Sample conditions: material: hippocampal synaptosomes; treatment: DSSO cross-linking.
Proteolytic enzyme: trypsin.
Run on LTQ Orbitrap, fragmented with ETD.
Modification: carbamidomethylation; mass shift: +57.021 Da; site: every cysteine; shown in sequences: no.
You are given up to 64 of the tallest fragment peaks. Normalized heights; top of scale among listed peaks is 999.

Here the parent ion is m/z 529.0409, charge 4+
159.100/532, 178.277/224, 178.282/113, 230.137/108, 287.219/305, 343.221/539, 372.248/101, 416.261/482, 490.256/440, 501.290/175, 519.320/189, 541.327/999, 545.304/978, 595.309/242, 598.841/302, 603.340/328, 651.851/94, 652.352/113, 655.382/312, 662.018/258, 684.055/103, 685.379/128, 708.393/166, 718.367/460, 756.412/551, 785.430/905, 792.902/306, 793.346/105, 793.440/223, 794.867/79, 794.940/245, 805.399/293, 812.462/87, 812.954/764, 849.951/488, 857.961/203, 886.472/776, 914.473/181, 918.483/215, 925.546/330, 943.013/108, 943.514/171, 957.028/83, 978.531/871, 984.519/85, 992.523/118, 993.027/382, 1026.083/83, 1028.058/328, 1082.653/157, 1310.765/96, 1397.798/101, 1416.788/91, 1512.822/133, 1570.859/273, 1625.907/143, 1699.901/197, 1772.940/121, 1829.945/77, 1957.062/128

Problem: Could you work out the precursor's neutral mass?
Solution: 2112.134 Da. Working: subtract the proton mass 1.00728 from the m/z, then multiply by 4.

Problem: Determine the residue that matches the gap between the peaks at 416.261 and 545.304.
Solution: Measured gap 129.043 versus residue mass 129.043: a match to glutamate (E).

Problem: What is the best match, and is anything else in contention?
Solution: LREEGPIIRDISDLM[+15.9949]LAR
Match confidence: 99%

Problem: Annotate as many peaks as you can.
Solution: [(159.10, "z1"), (230.14, "z2"), (343.22, "z3"), (490.26, "z4"), (603.34, "z5"), (718.37, "z6"), (805.40, "z7"), (918.48, "z8"), (595.31, "z10 2+"), (651.85, "z11 2+"), (708.39, "z12 2+"), (1512.82, "z13"), (785.43, "z14 2+"), (849.95, "z15 2+"), (914.47, "z16 2+"), (992.52, "z17 2+"), (662.02, "z17 3+"), (287.22, "c2"), (416.26, "c3"), (545.30, "c4"), (812.46, "c7"), (925.55, "c8"), (541.33, "c9 2+"), (598.84, "c10 2+"), (655.38, "c11 2+"), (756.41, "c13 2+"), (812.95, "c14 2+"), (886.47, "c15 2+"), (943.01, "c16 2+"), (978.53, "c17 2+"), (1416.79, "z12+H"), (1570.86, "z14+H"), (1699.90, "z15+H"), (652.35, "z11 2+ isotope"), (943.51, "c16 2+ isotope")]

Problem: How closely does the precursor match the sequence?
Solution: The calculated m/z equals 529.0413; accordingly, the error equals -0.8 ppm.

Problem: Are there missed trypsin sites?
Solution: 2 (after R2 and R9).

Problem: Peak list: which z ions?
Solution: z1, z2, z3, z4, z5, z6, z7, z8, z10, z11, z12, z13, z14, z15, z16 and z17.

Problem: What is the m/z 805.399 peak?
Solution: mz=805.399; ion=z7; description=the last 7 residues (SDLMLAR), charge 1+